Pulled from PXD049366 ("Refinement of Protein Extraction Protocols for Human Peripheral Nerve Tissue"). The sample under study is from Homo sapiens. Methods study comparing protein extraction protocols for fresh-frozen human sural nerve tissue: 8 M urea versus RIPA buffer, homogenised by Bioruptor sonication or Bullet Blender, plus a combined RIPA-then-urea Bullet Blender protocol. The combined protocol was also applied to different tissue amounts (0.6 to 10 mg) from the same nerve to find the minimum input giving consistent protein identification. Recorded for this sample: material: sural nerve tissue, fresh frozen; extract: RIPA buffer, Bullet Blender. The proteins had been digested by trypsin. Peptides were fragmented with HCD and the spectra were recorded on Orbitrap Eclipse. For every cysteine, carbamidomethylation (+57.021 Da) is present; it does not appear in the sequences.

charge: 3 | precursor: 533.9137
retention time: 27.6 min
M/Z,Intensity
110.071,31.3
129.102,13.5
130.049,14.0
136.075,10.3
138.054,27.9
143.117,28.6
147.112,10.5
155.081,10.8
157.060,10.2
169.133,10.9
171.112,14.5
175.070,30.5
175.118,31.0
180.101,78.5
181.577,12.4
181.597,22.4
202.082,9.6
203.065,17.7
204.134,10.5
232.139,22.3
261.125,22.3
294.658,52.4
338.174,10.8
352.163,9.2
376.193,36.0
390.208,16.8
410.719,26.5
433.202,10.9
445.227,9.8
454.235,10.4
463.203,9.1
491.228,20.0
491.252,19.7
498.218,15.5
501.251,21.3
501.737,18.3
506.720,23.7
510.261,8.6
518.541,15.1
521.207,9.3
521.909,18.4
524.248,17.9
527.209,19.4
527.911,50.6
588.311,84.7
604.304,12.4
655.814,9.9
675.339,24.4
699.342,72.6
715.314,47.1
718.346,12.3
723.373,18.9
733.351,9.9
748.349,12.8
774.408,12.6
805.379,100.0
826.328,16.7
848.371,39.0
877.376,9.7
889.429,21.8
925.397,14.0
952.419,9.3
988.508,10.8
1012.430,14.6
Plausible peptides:
1. DSSGQHVDVSPTSQR (99%)
Modified residues: none | Calculated mass: 1598.7285 Da | Mass error: -5.7 ppm | Intensity explained: 41% | Bonds covered: 10 of 14 | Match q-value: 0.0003 | Protein match: Aconitate hydratase, mitochondrial (ACO2, Q99798) | Position in protein: 550-564 | Species: Homo sapiens | Observed mass: 1598.719 Da
Peak assignments: y1 +R 175.118, y3 +SQ 390.208, y4 +T 491.252, y5 +P 588.311, y5++ 294.658, y6 +S 675.339, y6++ 338.174, y7 +V 774.408, y8 +D 889.429, y8++ 445.227, y9 +V 988.508, y12++ +GQH 655.814, y13++ +S 699.342, b2 +DS 203.065, b8 826.328, b9 +V 925.397, b9++ 463.203, b10 +S 1012.430, b10++ 506.720, a2 175.070, precursor-H2O+++ 527.911, internal HVD 352.163, imm H 110.071
Further peaks fit a co-eluting peptide: LM(ox)SNLDSNR (2+), giving b2 261.125, y3 376.193, y5 604.304, y6 718.346, y7 805.379